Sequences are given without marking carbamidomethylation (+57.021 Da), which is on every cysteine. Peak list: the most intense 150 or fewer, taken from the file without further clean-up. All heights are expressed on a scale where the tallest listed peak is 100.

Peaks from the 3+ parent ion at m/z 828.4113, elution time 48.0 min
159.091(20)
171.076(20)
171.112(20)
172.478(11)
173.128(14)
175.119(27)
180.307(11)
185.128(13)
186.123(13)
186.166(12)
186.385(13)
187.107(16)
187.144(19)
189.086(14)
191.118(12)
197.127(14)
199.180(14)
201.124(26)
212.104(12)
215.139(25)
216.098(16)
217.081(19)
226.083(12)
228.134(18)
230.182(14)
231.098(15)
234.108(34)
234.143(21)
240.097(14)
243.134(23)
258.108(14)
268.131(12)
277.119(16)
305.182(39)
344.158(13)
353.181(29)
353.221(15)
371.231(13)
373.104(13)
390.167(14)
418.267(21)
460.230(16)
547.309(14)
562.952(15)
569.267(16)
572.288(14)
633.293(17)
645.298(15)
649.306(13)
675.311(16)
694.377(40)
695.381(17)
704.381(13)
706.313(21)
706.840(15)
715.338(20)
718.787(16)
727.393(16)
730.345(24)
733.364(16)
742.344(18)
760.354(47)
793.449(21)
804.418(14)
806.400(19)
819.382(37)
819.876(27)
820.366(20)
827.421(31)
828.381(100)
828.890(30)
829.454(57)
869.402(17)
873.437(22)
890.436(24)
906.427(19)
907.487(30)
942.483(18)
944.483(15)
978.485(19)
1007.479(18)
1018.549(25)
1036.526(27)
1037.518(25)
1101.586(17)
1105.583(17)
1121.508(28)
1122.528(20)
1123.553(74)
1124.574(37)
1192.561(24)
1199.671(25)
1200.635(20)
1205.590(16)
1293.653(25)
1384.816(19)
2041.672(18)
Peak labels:
ion	m/z
y2 +SK	234.143
y3 +A	305.182
y4 +I	418.267
y5 +E	547.309
y6 +F	694.377
y7 +V	793.449
y8 +N	907.487
y9 +E	1036.526
y10 +S	1123.553
y12 +GL	1293.653
b2 +EQ	258.108
b6	760.354
b7 +L	873.437
y4-NH3^2	201.124
b2-H2O	240.097
b3-H2O	353.181
b6-H2O	742.344
internal-LEM[Oxidation]	390.167
y6 isotope	695.381
Peptide call: EQLEM[Oxidation]ILSTEGLSENVFEIASK - high
Elemental formula: C107H175N25O40S; Precursor mass error: -1.1 ppm; Bonds covered: 13 of 21; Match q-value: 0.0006; Measured neutral mass: 2482.212 Da; Residues whose order the peaks leave open: E1-Q2, L3-I6, S8-E10, G11-L12, S21-K22

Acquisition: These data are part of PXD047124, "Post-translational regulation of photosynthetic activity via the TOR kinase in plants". The analysed material came from Nicotiana benthamiana. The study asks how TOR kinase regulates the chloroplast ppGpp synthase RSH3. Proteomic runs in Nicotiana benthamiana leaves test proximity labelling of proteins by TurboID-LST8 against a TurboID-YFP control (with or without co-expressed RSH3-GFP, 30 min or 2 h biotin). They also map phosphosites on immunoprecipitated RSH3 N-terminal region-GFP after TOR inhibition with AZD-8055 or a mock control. The sample: material: leaf; treatment: biotin labelling; time: 2 h; extract: streptavidin enrichment of biotinylated proteins. Protease: trypsin. The fragmentation method was HCD, and the measurements were made on Q Exactive.